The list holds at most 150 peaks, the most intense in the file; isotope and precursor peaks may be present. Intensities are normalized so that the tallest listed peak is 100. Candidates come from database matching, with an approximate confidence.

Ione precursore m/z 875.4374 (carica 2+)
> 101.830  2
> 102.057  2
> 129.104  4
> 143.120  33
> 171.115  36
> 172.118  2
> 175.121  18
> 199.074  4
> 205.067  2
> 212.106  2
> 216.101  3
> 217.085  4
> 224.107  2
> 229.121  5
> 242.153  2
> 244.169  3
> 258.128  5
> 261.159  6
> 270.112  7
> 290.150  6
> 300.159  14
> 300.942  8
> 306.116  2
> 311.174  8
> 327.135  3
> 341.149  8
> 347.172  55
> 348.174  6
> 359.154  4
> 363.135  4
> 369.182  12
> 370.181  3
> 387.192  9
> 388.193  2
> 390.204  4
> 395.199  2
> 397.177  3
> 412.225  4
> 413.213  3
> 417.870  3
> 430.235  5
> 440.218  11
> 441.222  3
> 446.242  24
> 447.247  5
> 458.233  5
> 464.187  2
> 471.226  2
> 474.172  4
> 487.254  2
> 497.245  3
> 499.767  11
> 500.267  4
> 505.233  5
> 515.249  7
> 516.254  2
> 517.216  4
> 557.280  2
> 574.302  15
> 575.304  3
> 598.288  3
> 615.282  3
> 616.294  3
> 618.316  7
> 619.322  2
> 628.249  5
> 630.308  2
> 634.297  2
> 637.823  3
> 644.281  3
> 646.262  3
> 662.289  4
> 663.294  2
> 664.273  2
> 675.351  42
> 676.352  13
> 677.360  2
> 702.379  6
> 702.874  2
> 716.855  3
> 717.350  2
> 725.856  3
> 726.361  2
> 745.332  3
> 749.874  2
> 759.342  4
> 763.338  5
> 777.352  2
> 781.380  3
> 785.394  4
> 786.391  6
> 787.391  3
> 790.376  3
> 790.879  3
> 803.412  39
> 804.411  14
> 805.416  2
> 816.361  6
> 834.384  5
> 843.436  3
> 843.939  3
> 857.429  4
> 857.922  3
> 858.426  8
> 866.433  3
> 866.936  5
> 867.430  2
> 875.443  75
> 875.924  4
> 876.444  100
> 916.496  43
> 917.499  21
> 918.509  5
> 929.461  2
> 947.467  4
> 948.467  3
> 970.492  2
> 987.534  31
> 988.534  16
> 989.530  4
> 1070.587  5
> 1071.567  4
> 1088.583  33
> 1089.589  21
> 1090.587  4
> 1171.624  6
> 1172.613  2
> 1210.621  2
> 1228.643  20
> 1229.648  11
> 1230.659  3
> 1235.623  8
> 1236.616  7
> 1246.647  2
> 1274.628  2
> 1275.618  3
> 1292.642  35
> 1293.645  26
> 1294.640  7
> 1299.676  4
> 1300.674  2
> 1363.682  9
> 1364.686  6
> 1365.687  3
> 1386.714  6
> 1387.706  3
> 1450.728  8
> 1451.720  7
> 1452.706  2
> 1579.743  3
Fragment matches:
  175.121 y1
  290.150 y2
  347.172 y3
  446.242 y4
  574.302 y5
  675.351 y6
  803.412 y7
  916.496 y8
  987.534 y9
  1088.583 y10
  1235.623 y11
  618.316 y11++
  1292.642 y12
  1363.682 y13
  725.856 y14++
  790.376 y15++
  171.115 b2
  300.159 b3
  387.192 b4
  458.233 b5
  515.249 b6
  662.289 b7
  763.338 b8
  834.384 b9
  947.467 b10
  557.280 y5-NH3
  785.394 y7-H2O
  786.391 y7-NH3
  1071.567 y10-NH3
  1171.624 y11-CH4SO
  1228.643 y12-CH4SO
  1274.628 y12-H2O
  1275.618 y12-NH3
  637.823 y12-H2O++
  1299.676 y13-CH4SO
  1386.714 y14-CH4SO
  716.855 y14-H2O++
  781.380 y15-H2O++
  369.182 b4-H2O
  440.218 b5-H2O
  497.245 b6-H2O
  598.288 b7-CH4SO
  644.281 b7-H2O
  745.332 b8-H2O
  816.361 b9-H2O
  929.461 b10-H2O
  143.120 a2
  430.235 a5
  487.254 a6
  634.297 a7
  843.436 p-CH4SO++
  866.433 p-H2O++
  875.443 p++
  199.074 ES-H2O internal
  205.067 GM[+15.9949] internal
  216.101 SAG internal
  217.085 ES internal
  229.121 VE internal
  242.153 LQ internal
  306.116 GM[+15.9949]T internal
  363.135 SAGM[+15.9949] internal
  102.057 imm E
  172.118 b2 iso1
  348.174 y3 iso1
  388.193 b4 iso1
  441.222 b5-H2O iso1
  447.247 y4 iso1
  516.254 b6 iso1
  575.304 y5 iso1
  663.294 b7 iso1
  676.352 y6 iso1
  677.360 y6 iso2
  717.350 y14-H2O++ iso1
  726.361 y14++ iso1
  787.391 y7-NH3 iso1
  790.879 y15++ iso1
  804.411 y7 iso1
  805.416 y7 iso2
  843.939 p-CH4SO++ iso1
  866.936 p-H2O++ iso1
  867.430 p-H2O++ iso2
  917.499 y8 iso1
  918.509 y8 iso2
  948.467 b10 iso1
  988.534 y9 iso1
  989.530 y9 iso2
  1089.589 y10 iso1
  1090.587 y10 iso2
  1229.648 y12-CH4SO iso1
  1230.659 y12-CH4SO iso2
  1236.616 y11 iso1
  1293.645 y12 iso1
  1294.640 y12 iso2
  1300.674 y13-CH4SO iso1
  1364.686 y13 iso1
  1365.687 y13 iso2
  1387.706 y14-CH4SO iso1
Rank 1: AVESAGM[+15.9949]TALQTQVGDR, 0.99
Mods: oxidation on M7 | Precursor error: +13.7 ppm | Bond coverage: 15 of 16 | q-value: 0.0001 | From protein: Phosphoglucosamine mutase (glmM, A0AAW9JVI3) | Residues: 296-312 | Neutral mass: 1748.860 Da

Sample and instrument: Protein cleavage by trypsin. Run on Q Exactive HF-X, fragmented with HCD.